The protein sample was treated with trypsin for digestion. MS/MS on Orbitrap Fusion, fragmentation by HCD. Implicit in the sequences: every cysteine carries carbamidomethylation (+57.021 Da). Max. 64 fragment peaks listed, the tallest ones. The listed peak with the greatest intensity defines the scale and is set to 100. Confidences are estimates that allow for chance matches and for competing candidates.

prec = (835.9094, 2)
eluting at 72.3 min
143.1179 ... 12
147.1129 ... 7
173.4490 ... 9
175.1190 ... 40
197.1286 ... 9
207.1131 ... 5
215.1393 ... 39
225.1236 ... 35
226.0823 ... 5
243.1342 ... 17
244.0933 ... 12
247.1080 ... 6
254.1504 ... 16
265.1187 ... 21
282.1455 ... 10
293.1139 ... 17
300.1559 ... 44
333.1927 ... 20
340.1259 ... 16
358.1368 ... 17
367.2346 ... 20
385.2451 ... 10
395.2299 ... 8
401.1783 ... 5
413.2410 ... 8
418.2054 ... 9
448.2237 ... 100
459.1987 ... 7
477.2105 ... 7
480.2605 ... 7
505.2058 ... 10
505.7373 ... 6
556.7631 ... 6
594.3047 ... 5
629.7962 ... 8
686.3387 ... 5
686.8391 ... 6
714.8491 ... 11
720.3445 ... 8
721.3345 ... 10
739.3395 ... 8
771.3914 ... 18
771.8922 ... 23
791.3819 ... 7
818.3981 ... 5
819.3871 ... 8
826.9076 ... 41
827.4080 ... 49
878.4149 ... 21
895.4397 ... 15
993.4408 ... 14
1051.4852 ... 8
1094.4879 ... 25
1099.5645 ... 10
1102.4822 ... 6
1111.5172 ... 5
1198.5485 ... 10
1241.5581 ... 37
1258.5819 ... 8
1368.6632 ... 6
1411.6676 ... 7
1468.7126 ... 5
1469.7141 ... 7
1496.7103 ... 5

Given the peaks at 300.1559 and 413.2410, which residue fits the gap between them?
Observed 113.0851, residue mass 113.0841, matched to leucine or isoleucine (L/I).

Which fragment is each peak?
175.1190 → y1
418.2054 → y3
895.4397 → y7
448.2237 → y7^2+
505.7373 → y8^2+
1111.5172 → y9
1258.5819 → y10
629.7962 → y10^2+
686.3387 → y11^2+
714.8491 → y12^2+
771.3914 → y13^2+
243.1342 → b2
300.1559 → b3
413.2410 → b4
1496.7103 → b13
401.1783 → y3-NH3
720.3445 → y5-NH3
791.3819 → y6-NH3
878.4149 → y7-NH3
993.4408 → y8-NH3
1094.4879 → y9-NH3
1241.5581 → y10-NH3
1411.6676 → y12-NH3
225.1236 → b2-H2O
282.1455 → b3-H2O
395.2299 → b4-H2O
215.1393 → a2
385.2451 → a4
1468.7126 → a13
826.9076 → p-H2O^2+
226.0823 → internal NE-H2O
244.0933 → internal NE
686.8391 → y11^2+ M+1
771.8922 → y13^2+ M+1
827.4080 → p-H2O^2+ M+1
1469.7141 → a13 M+1

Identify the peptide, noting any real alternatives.
ELGIFTDSAYRNER
Posterior probability: 99%

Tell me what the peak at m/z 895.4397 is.
Peak at m/z 895.4397, assigned y7: the last 7 residues (SAYRNER), charge 1+.

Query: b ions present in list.
b2, b3, b4 and b13.